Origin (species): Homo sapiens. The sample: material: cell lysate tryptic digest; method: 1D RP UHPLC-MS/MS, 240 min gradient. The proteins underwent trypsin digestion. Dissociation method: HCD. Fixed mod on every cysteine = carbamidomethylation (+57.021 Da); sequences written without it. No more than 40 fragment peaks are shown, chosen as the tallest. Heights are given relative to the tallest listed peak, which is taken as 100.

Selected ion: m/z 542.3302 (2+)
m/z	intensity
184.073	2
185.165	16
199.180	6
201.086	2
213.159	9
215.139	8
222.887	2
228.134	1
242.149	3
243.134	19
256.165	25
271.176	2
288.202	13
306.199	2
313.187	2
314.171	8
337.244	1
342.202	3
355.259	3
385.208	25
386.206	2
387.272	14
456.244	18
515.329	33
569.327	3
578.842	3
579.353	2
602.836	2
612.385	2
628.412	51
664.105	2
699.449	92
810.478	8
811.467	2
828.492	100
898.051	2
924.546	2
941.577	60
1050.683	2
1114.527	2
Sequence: [+43.0058]-VLEALQVLR, confident
Mods: carbamylation on the N-terminus; Formula: C48H86N14O14; Explained intensity: 94%; Source protein: WD repeat-containing protein 26 (WDR26, Q9H7D7); Observed mass: 1082.646 Da; Stretches of unproven order: L8-R9
Explained peaks:
| m/z | ion |
|---|---|
| 185.165 | int VL-CO |
| 201.086 | int EA |
| 213.159 | int VL |
| 215.139 | int LE-CO |
| 228.134 | int QV |
| 242.149 | int LQ |
| 243.134 | int LE |
| 256.165 | b2 |
| 271.176 | y2-NH3 |
| 288.202 | y2 |
| 306.199 | y5-NH3²⁺ |
| 313.187 | int ALQ |
| 314.171 | int LEA |
| 385.208 | b3 |
| 387.272 | y3 |
| 456.244 | b4 |
| 515.329 | y4 |
| 569.327 | b5 |
| 628.412 | y5 |
| 699.449 | y6 |
| 810.478 | y7-H2O |
| 811.467 | y7-NH3 |
| 828.492 | y7 |
| 924.546 | y8-NH3 |
| 941.577 | y8 |